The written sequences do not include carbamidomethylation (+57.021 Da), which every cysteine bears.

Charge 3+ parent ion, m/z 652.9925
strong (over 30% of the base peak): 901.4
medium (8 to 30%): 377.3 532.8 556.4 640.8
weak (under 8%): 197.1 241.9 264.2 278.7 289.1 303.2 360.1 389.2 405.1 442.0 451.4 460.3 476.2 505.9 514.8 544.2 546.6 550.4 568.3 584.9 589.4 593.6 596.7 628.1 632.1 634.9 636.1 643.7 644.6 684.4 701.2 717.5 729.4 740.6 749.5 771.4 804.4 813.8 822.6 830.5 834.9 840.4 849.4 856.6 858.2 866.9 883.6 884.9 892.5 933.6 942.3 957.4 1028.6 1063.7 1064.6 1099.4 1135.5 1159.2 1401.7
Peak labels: y3 = 289.1 | y4 = 360.1 | y6 = 556.4 | y7 = 684.4 | y16(2+) = 749.5 | y17(2+) = 813.8 | y18(2+) = 849.4 | y19(2+) = 884.9 | b5 = 460.3 | b11(2+) = 514.8 | b13(2+) = 593.6 | y8-H2O(2+) = 377.3 | b3-H2O = 241.9
Match: STAAEPDSVVAASSQPVAGGR (0.99)
Formula: C80H133N25O32 | Mass error: +0.4 ppm | Explained intensity: 24% | Bonds covered: 10 of 20 | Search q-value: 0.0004 | Order taken from the database: S1-T2, P6-A11, A12-S13, P16-V17, G19-R21

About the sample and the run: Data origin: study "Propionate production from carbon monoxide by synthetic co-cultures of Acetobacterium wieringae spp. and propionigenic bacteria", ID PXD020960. The study's record names Acetobacterium wieringae and Anaerotignum neopropionicum DSM 3847. Recorded for this sample: strain: Acetobacterium wieringae strain JM + Anaerotignum neopropionicum DSM 3847; material: cell pellet; treatment: carbon monoxide with 20 mM acetate; medium: basal medium with 1 mM formate, 0.1 g/L yeast extract, 20 mM acetate, CO/N2/CO2 (50:30:20) headspace; time: day 15; extract: SDS lysate, in-gel trypsin digest; fraction: gel slice 2. The protease used was trypsin. Fragment spectra were generated by CID and measured on LTQ Orbitrap. Fragments were measured at unit resolution, so match them within 0.5 m/z.